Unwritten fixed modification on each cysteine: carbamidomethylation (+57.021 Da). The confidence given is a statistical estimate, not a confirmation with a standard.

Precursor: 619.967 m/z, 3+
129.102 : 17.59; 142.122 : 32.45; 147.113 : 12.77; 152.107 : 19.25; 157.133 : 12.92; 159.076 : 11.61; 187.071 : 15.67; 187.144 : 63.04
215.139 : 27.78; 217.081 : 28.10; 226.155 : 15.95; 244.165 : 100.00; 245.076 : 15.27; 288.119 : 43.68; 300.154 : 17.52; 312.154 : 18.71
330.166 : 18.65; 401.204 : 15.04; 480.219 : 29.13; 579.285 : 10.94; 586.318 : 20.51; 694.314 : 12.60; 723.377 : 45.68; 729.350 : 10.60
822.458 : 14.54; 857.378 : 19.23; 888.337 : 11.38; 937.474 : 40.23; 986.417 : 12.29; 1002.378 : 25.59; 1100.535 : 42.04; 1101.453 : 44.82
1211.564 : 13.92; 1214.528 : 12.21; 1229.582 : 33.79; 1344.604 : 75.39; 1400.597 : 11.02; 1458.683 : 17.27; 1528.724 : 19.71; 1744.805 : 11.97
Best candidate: LTDAIDEYDVHENVPK
Match confidence: 0.99
Modified residues: none; Chemical formula: C81H124N20O30; Share of listed intensity explained: 75%; Cleavages seen: 12 of 15; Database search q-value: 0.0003; Stretches of unproven order: D9-V10, E12-V14
Annotated peaks: 129.102 (y1-H2O+); 147.113 (y1+); 159.076 (int DA-CO); 187.071 (int DA); 187.144 (a2+); 215.139 (b2+); 217.081 (int TD); 226.155 (y2-H2O+); 244.165 (y2+); 245.076 (int DE); 288.119 (int TDA); 300.154 (int DAI); 312.154 (b3-H2O+); 330.166 (b3+); 401.204 (b4+); 480.219 (int VHEN); 586.318 (y5+); 723.377 (y6+); 729.350 (y12++); 937.474 (y8+); 1100.535 (y9+); 1211.564 (y10-H2O+); 1229.582 (y10+); 1344.604 (y11+); 1528.724 (y13+); 1744.805 (y15+)

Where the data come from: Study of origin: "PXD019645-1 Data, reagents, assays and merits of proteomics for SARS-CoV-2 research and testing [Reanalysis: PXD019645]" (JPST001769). The sample was digested using trypsin. Source instrument: Orbitrap Fusion Lumos.